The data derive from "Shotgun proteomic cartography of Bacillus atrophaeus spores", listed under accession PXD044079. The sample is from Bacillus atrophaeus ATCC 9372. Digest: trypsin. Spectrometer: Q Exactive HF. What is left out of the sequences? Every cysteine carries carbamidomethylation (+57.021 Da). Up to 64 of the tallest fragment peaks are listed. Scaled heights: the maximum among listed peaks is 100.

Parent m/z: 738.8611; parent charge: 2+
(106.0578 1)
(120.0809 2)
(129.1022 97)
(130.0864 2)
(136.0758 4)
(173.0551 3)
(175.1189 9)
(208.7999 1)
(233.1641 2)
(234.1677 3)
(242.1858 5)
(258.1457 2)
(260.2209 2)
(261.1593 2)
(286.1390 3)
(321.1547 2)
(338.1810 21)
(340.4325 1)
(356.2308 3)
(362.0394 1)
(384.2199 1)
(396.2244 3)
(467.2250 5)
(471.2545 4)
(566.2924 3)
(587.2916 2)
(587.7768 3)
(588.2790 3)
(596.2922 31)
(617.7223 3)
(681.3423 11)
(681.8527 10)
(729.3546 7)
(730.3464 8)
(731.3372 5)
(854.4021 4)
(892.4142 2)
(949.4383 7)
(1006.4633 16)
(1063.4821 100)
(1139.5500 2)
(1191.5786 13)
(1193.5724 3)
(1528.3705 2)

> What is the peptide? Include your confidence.
DGLKGGGYYVEYR (near certain)

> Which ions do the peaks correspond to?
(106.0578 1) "unknown"
(120.0809 2) "unknown"
(129.1022 97) "unknown"
(130.0864 2) "unknown"
(136.0758 4) "Y immonium"
(173.0551 3) "b2"
(175.1189 9) "y1"
(208.7999 1) "unknown"
(233.1641 2) "unknown"
(234.1677 3) "unknown"
(242.1858 5) "internal-LK"
(258.1457 2) "a3"
(260.2209 2) "unknown"
(261.1593 2) "unknown"
(286.1390 3) "b3"
(321.1547 2) "y2-NH3"
(338.1810 21) "y2"
(340.4325 1) "unknown"
(356.2308 3) "internal-GLKG"
(362.0394 1) "unknown"
(384.2199 1) "unknown"
(396.2244 3) "b4-H2O"
(467.2250 5) "y3"
(471.2545 4) "b5"
(566.2924 3) "y4"
(587.2916 2) "y10-H2O++"
(587.7768 3) "y10-NH3++"
(588.2790 3) "y10-NH3++ 13C"
(596.2922 31) "y10++"
(617.7223 3) "unknown"
(681.3423 11) "y12++"
(681.8527 10) "unknown"
(729.3546 7) "y5"
(730.3464 8) "parent-NH3++"
(731.3372 5) "b8-NH3"
(854.4021 4) "unknown"
(892.4142 2) "y6"
(949.4383 7) "y7"
(1006.4633 16) "y8"
(1063.4821 100) "y9"
(1139.5500 2) "unknown"
(1191.5786 13) "y10"
(1193.5724 3) "unknown"
(1528.3705 2) "unknown"

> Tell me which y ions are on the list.
y1, y2, y3, y4, y5, y6, y7, y8, y9, y10 and y12.

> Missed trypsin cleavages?
n = 1; after K4.

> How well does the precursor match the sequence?
Against the calculated m/z of 738.8595, the error is +2.1 ppm.

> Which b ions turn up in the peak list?
b2, b3 and b5.